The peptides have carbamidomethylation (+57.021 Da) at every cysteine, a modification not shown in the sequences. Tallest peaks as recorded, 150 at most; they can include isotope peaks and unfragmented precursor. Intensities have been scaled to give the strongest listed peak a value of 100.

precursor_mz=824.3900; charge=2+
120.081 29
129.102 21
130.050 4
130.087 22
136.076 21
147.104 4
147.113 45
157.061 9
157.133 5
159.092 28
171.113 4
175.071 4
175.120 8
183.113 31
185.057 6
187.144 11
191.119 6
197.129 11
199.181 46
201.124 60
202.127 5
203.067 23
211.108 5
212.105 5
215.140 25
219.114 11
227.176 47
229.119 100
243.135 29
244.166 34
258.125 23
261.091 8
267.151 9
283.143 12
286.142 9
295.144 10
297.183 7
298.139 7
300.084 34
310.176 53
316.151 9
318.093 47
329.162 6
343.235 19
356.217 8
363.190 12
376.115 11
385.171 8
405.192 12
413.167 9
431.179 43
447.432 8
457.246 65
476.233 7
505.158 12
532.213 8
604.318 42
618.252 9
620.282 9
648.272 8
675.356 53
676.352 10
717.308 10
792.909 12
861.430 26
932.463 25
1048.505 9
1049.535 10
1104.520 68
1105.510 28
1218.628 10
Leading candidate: IDSDLGDAWAFFYK
Reliability: firm, 99%
Not ruled out: none
PTMs: none; Calculated mass: 1646.7617 Da; Precursor error: +2.3 ppm; Intensity explained: 66%; Measured neutral mass: 1646.765 Da; Order taken from the database: I1-D2, G6-D7
Peak annotations: [(229.119, "b2"), (1104.520, "y9"), (457.246, "y3"), (201.124, "a2"), (310.176, "y2"), (675.356, "y5"), (318.093, "int. DSD"), (147.113, "y1"), (431.179, "b4"), (604.318, "y4"), (300.084, "int. DSD-H2O"), (120.081, "immonium F"), (159.092, "immonium W"), (861.430, "y6"), (932.463, "y7"), (203.067, "int. DS"), (258.125, "int. AW"), (130.087, "y1-NH3"), (136.076, "immonium Y"), (129.102, "y1-H2O"), (405.192, "int. WAF"), (219.114, "int. AF"), (295.144, "int. FF"), (286.142, "int. DLG"), (413.167, "b4-H2O"), (316.151, "b3"), (267.151, "int. FF-CO"), (476.233, "int. AWAF"), (298.139, "b3-H2O"), (329.162, "int. AWA"), (185.057, "int. DS-H2O"), (191.119, "int. AF-CO"), (211.108, "b2-H2O"), (202.127, "a2 iso1"), (175.071, "int. DS-CO"), (171.113, "int. LG")]

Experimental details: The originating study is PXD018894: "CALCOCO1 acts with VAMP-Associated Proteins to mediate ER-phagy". In terms of species, the sample is from Homo sapiens. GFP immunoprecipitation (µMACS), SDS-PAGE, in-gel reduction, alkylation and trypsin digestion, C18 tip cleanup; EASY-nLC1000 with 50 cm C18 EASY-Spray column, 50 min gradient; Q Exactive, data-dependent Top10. The sample: strain: Flp-In T-REx HEK293; material: cell lysate; genotype: stable expression of EGFP-CALCOCO1; treatment: bait: EGFP-CALCOCO1; extract: GFP immunoprecipitate. The protease used was trypsin. Acquisition: HCD on Q Exactive.